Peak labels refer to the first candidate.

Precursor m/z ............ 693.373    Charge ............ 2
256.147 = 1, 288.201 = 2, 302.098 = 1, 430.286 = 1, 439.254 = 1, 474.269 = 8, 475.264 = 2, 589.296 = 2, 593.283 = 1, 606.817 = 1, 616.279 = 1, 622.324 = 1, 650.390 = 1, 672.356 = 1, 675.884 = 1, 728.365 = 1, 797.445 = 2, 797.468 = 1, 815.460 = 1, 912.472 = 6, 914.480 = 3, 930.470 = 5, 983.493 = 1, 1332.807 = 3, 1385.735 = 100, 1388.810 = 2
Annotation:
ion	m/z
y2	288.201
y4	474.269
y5	589.296
y8	930.470
b6	797.445
b7	912.472
precursor	1385.735
Best match: WLRPLMN(+0.98)GEIR - 0.85 / another sequence or form - 0.15
Modifications: deamidation on N7; Theoretical neutral mass: 1384.7285 Da; Intensity explained: 83%; Protein match: Acyl-CoA dehydrogenase (CCNA_00726, A0A0H3C5E8); Taxon: Caulobacter vibrioides; Observed mass: 1384.731 Da

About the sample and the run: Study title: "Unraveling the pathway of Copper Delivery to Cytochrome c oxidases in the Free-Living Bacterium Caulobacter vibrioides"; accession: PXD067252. The material is from Caulobacter vibrioides NA1000. The sample: strain: NA1000; material: whole cells. Proteolysis was carried out with trypsin. Acquisition was done on timsTOF Pro.